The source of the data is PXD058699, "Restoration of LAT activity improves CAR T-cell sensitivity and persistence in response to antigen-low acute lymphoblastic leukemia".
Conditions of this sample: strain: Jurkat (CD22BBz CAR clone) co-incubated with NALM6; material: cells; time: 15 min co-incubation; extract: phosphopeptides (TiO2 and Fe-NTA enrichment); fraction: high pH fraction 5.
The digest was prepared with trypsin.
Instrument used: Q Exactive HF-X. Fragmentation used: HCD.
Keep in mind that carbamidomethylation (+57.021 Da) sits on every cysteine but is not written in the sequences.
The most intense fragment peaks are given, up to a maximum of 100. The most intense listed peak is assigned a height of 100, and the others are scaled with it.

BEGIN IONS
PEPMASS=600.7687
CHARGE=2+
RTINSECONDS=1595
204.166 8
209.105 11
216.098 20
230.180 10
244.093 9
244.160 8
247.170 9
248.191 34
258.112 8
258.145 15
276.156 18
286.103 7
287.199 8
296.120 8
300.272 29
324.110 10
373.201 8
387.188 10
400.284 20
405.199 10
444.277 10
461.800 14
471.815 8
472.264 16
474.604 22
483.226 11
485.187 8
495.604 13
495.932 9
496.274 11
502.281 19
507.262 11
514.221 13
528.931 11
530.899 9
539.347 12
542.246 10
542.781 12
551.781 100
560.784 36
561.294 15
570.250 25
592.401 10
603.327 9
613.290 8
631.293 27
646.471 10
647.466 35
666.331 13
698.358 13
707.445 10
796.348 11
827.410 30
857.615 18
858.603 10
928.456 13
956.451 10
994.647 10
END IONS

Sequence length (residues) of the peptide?
It has 9 residues.

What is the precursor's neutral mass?
The neutral mass is 1199.523 Da, from (m/z − 1.00728) × 2.

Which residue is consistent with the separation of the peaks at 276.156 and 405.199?
Observed 129.043, residue mass 129.043, matched to glutamate (E).

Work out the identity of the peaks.
y2 +EK 276.156 | y3 +E 405.199 | y5 +PE 631.293 | b2 +RS(ph) 324.110 | b4 +FV 570.250 | b6 +PE 796.348 | y2-H2O 258.145 | y3-H2O 387.188 | y5-H2O 613.290 | b3-H3PO4 373.201 | b4-H3PO4 472.264 | b6-H3PO4 698.358 | b7-H3PO4 827.410 | b8-H3PO4 956.451 | prec-H3PO4^2+ 551.781 | int(PEEE) 485.187

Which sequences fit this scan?
RS(ph)FVPEEEK
ID confidence: 99%
Next best: none

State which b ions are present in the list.
b2, b4 and b6.

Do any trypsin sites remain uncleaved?
Yes: after R1 (1 in all).

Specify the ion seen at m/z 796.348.
What appears at m/z 796.348 is b6, namely the first 6 residues (RSFVPE), charge 1+.

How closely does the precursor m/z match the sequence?
The m/z should be 600.7685 in theory, so the error is +0.4 ppm.